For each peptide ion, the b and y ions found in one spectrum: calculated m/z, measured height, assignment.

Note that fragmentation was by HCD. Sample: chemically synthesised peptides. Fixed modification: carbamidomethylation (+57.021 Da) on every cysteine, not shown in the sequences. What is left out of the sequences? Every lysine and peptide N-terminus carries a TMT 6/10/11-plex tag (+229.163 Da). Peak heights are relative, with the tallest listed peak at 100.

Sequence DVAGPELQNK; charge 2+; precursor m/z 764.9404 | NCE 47
	mass:345.197 int:100 ion:b1
	mass:376.276 int:12 ion:y1
	mass:444.266 int:27 ion:b2
	mass:490.319 int:10 ion:y2
	mass:515.303 int:17 ion:b3
	mass:572.324 int:13 ion:b4
	mass:618.377 int:4 ion:y3
	mass:669.377 int:1 ion:b5
	mass:731.461 int:3 ion:y4
	mass:798.419 int:8 ion:b6
	mass:911.504 int:1 ion:b7

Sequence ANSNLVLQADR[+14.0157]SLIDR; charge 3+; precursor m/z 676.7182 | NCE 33
	mass:175.119 int:100 ion:y1
	mass:290.146 int:4 ion:y2
	mass:301.207 int:8 ion:b1
	mass:387.235 int:65 ion:y6++
	mass:403.230 int:2 ion:y3
	mass:415.250 int:7 ion:b2
	mass:444.749 int:1 ion:y7++
	mass:480.267 int:1 ion:y8++
	mass:502.282 int:2 ion:b3
	mass:516.314 int:2 ion:y4
	mass:544.296 int:1 ion:y9++
	mass:600.838 int:1 ion:y10++
	mass:603.346 int:7 ion:y5
	mass:616.325 int:19 ion:b4
	mass:650.373 int:2 ion:y11++
	mass:706.915 int:2 ion:y12++
	mass:713.404 int:3 ion:b11++
	mass:729.409 int:24 ion:b5
	mass:756.920 int:2 ion:b12++
	mass:763.936 int:1 ion:y13++
	mass:807.452 int:2 ion:y14++
	mass:813.462 int:5 ion:b13++
	mass:828.478 int:14 ion:b6
	mass:864.474 int:6 ion:y15++
	mass:870.004 int:5 ion:b14++
	mass:927.518 int:55 ion:b15++
	mass:941.562 int:5 ion:b7
	mass:1255.684 int:8 ion:b10

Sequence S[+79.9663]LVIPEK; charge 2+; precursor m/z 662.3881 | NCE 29
	mass:376.276 int:16 ion:y1
	mass:397.169 int:22 ion:b1
	mass:505.318 int:2 ion:y2
	mass:510.253 int:3 ion:b2
	mass:602.371 int:100 ion:y3
	mass:609.321 int:23 ion:b3
	mass:715.455 int:29 ion:y4
	mass:722.405 int:37 ion:b4
	mass:814.524 int:10 ion:y5
	mass:927.608 int:11 ion:y6
	mass:948.500 int:2 ion:b6

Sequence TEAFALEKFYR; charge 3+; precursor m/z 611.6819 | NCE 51
	mass:175.119 int:68 ion:y1
	mass:331.218 int:30 ion:b1
	mass:338.182 int:13 ion:y2
	mass:421.758 int:3 ion:y4++
	mass:460.260 int:95 ion:b2
	mass:485.251 int:10 ion:y3
	mass:531.298 int:100 ion:b3
	mass:678.366 int:71 ion:b4
	mass:687.393 int:5 ion:y9++
	mass:749.403 int:46 ion:b5
	mass:842.509 int:5 ion:y4
	mass:862.487 int:11 ion:b6
	mass:971.551 int:4 ion:y5
	mass:991.530 int:7 ion:b7
	mass:1084.635 int:3 ion:y6
	mass:1155.672 int:5 ion:y7
	mass:1302.741 int:3 ion:y8
	mass:1373.778 int:2 ion:y9

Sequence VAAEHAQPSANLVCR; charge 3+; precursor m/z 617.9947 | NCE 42
	mass:175.119 int:9 ion:y1
	mass:329.239 int:10 ion:b1
	mass:335.150 int:5 ion:y2
	mass:369.211 int:63 ion:b5++
	mass:400.276 int:15 ion:b2
	mass:404.729 int:8 ion:b6++
	mass:434.218 int:5 ion:y3
	mass:458.737 int:1 ion:y8++
	mass:468.759 int:4 ion:b7++
	mass:471.313 int:26 ion:b3
	mass:547.302 int:4 ion:y4
	mass:600.355 int:100 ion:b4
	mass:661.345 int:5 ion:y5
	mass:732.382 int:5 ion:y6
	mass:737.414 int:7 ion:b5
	mass:808.451 int:3 ion:b6
	mass:819.414 int:10 ion:y7
	mass:916.467 int:34 ion:y8
	mass:936.510 int:1 ion:b7
	mass:1044.526 int:3 ion:y9
	mass:1115.563 int:3 ion:y10

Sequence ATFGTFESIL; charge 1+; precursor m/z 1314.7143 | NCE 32
	mass:301.207 int:31 ion:b1
	mass:402.255 int:35 ion:b2
	mass:549.323 int:23 ion:b3
	mass:606.345 int:30 ion:b4
	mass:707.393 int:76 ion:b5
	mass:854.461 int:45 ion:b6
	mass:983.504 int:100 ion:b7
	mass:1070.536 int:82 ion:b8
	mass:1183.620 int:47 ion:b9

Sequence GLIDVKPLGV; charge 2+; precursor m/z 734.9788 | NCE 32
	mass:287.192 int:9 ion:b1
	mass:288.192 int:2 ion:y3
	mass:385.245 int:17 ion:y4
	mass:400.276 int:23 ion:b2
	mass:513.360 int:16 ion:b3
	mass:542.860 int:100 ion:b6++
	mass:591.387 int:9 ion:b7++
	mass:591.887 int:4 ion:y9++
	mass:628.387 int:62 ion:b4
	mass:647.929 int:53 ion:b8++
	mass:676.439 int:25 ion:b9++
	mass:727.455 int:14 ion:b5
	mass:742.502 int:17 ion:y5
	mass:841.571 int:30 ion:y6
	mass:956.598 int:10 ion:y7
	mass:1069.682 int:7 ion:y8
	mass:1084.713 int:8 ion:b6
	mass:1182.766 int:2 ion:y9

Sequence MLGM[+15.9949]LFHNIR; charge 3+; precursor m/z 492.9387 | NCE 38
	mass:175.119 int:19 ion:y1
	mass:270.156 int:49 ion:y4++
	mass:288.203 int:10 ion:y2
	mass:343.690 int:17 ion:y5++
	mass:361.211 int:18 ion:b1
	mass:400.232 int:3 ion:y6++
	mass:402.246 int:47 ion:y3
	mass:474.295 int:15 ion:b2
	mass:531.316 int:94 ion:b3
	mass:538.285 int:1 ion:b7++
	mass:539.305 int:100 ion:y4
	mass:595.307 int:3 ion:b8++
	mass:678.352 int:37 ion:b4
	mass:686.373 int:50 ion:y5
	mass:791.436 int:12 ion:b5
	mass:799.457 int:13 ion:y6
	mass:938.504 int:3 ion:b6

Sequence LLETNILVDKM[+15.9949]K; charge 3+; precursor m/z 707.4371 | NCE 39
	mass:343.254 int:17 ion:b1
	mass:376.276 int:7 ion:y1
	mass:440.788 int:6 ion:y3++
	mass:456.338 int:9 ion:b2
	mass:523.311 int:1 ion:y2
	mass:585.381 int:10 ion:b3
	mass:686.429 int:100 ion:b4
	mass:768.465 int:1 ion:y9++
	mass:799.500 int:4 ion:b10++
	mass:800.472 int:15 ion:b5
	mass:913.556 int:8 ion:b6
	mass:1026.640 int:4 ion:b7
	mass:1125.708 int:2 ion:b8
	mass:1240.735 int:4 ion:b9

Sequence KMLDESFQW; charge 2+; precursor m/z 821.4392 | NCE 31
	mass:205.097 int:3 ion:y1
	mass:333.156 int:8 ion:y2
	mass:473.793 int:45 ion:b4++
	mass:538.315 int:28 ion:b5++
	mass:581.831 int:48 ion:b6++
	mass:587.428 int:7 ion:b1
	mass:655.365 int:45 ion:b7++
	mass:718.469 int:5 ion:b2
	mass:719.394 int:100 ion:b8++
	mass:831.553 int:6 ion:b3
	mass:946.580 int:19 ion:b4
	mass:1075.622 int:13 ion:b5
	mass:1162.654 int:23 ion:b6
	mass:1309.723 int:24 ion:b7
	mass:1437.781 int:6 ion:b8

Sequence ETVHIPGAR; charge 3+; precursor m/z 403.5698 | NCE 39
	mass:175.119 int:20 ion:y1
	mass:200.619 int:7 ion:y4++
	mass:246.156 int:2 ion:y2
	mass:303.178 int:11 ion:y3
	mass:348.698 int:6 ion:b4++
	mass:359.213 int:14 ion:b1
	mass:400.230 int:100 ion:y4
	mass:460.260 int:65 ion:b2
	mass:513.314 int:10 ion:y5
	mass:559.329 int:81 ion:b3
	mass:650.373 int:2 ion:y6
	mass:696.388 int:9 ion:b4

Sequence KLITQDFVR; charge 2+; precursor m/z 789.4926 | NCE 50
	mass:175.119 int:100 ion:y1
	mass:274.187 int:12 ion:y2
	mass:421.256 int:57 ion:y3
	mass:457.826 int:7 ion:b4++
	mass:521.855 int:3 ion:b5++
	mass:536.283 int:4 ion:y4
	mass:579.368 int:16 ion:b6++
	mass:587.428 int:43 ion:b1
	mass:664.341 int:3 ion:y5
	mass:700.512 int:14 ion:b2
	mass:765.389 int:4 ion:y6
	mass:813.596 int:5 ion:b3
	mass:878.473 int:4 ion:y7
	mass:991.557 int:3 ion:y8
	mass:1157.729 int:4 ion:b6

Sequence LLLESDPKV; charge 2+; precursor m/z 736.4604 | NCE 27
	mass:343.254 int:13 ion:b1
	mass:456.338 int:11 ion:b2
	mass:569.422 int:8 ion:b3
	mass:572.397 int:100 ion:y3
	mass:677.921 int:8 ion:b8++
	mass:687.424 int:5 ion:y4
	mass:698.465 int:7 ion:b4
	mass:774.456 int:6 ion:y5
	mass:785.497 int:2 ion:b5
	mass:900.524 int:46 ion:b6
	mass:903.498 int:4 ion:y6
	mass:1016.583 int:3 ion:y7
	mass:1129.667 int:4 ion:y8

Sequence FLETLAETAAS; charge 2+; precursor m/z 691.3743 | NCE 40
	mass:106.050 int:3 ion:y1
	mass:177.087 int:6 ion:y2
	mass:377.239 int:14 ion:b1
	mass:490.323 int:15 ion:b2
	mass:619.365 int:36 ion:b3
	mass:720.413 int:100 ion:b4
	mass:833.497 int:63 ion:b5
	mass:904.534 int:35 ion:b6
	mass:1033.577 int:11 ion:b7
	mass:1134.624 int:1 ion:b8